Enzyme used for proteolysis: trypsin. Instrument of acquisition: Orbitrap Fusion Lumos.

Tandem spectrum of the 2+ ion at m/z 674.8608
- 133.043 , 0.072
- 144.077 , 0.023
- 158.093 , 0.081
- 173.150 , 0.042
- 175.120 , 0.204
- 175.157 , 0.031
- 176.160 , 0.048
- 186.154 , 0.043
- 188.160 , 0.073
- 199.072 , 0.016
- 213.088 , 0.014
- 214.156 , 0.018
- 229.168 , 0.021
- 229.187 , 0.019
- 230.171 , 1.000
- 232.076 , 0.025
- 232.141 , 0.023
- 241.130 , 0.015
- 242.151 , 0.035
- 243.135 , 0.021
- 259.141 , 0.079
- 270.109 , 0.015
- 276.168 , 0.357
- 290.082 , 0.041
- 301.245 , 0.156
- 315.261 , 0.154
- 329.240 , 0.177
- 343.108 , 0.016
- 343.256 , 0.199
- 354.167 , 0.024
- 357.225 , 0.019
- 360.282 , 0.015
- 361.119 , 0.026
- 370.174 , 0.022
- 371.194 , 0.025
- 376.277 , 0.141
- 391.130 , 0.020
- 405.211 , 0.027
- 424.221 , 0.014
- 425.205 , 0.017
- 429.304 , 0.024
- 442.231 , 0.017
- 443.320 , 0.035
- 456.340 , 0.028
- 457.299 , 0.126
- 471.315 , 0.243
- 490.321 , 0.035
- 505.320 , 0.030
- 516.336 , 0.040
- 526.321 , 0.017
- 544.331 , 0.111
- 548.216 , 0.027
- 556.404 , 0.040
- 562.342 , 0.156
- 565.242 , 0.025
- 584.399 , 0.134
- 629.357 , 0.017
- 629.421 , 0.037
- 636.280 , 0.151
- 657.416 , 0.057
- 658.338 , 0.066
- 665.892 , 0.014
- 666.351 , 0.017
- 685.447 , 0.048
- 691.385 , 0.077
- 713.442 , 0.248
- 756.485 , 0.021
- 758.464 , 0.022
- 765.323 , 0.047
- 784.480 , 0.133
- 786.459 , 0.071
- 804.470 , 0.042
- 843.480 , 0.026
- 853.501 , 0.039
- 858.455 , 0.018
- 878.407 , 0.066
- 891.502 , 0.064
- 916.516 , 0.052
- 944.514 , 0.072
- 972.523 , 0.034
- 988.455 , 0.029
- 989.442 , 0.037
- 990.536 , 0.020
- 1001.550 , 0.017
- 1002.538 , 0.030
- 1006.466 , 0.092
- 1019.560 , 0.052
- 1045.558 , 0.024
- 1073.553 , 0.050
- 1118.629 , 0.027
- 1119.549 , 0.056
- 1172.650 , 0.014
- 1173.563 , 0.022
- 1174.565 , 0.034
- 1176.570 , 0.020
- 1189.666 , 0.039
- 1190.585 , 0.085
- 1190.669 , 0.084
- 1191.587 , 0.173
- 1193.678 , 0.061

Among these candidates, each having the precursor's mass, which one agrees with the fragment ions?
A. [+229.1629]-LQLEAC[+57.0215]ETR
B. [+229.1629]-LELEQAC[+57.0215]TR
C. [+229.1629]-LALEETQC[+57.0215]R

[+229.1629]-LQLEAC[+57.0215]ETR, choice A. Tally of matched b and y ions: 15 for A, 5 for B and 3 for C.

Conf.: 99%
Peak annotations:
  133.043 immonium C(cam)
  158.093 y1-NH3
  175.120 y1
  230.171 tag ion
  259.141 y2-NH3
  276.168 y2
  315.261 a1
  343.108 int(EAC[+57.0215]-H2O)
  343.256 b1
  361.119 int(EAC[+57.0215])
  371.194 int(QLE)
  391.130 int(C[+57.0215]ET)
  405.211 y3
  442.231 int(QLEA)
  443.320 a2
  471.315 b2
  548.216 y4-NH3
  556.404 a3
  565.242 y4
  584.399 b3
  636.280 y5
  666.351 prec-NH3(2+)
  685.447 a4
  713.442 b4
  756.485 a5
  765.323 y6
  784.480 b5
  878.407 y7
  916.516 a6
  944.514 b6
  988.455 y8-H2O
  989.442 y8-NH3
  1006.466 y8
  1045.558 a7
  1073.553 b7
Probably co-isolated: [+229.1629]-VQSLEGEK[+229.1629], 2+, precursor 674.40. Ions: y1 376.277, b2 457.299, y2 505.320, b3 544.331, y3 562.342, b4 657.416, y4 691.385, b5 786.459, y5 804.470, b6 843.480, y6 891.502, b7 972.523, y7 1019.560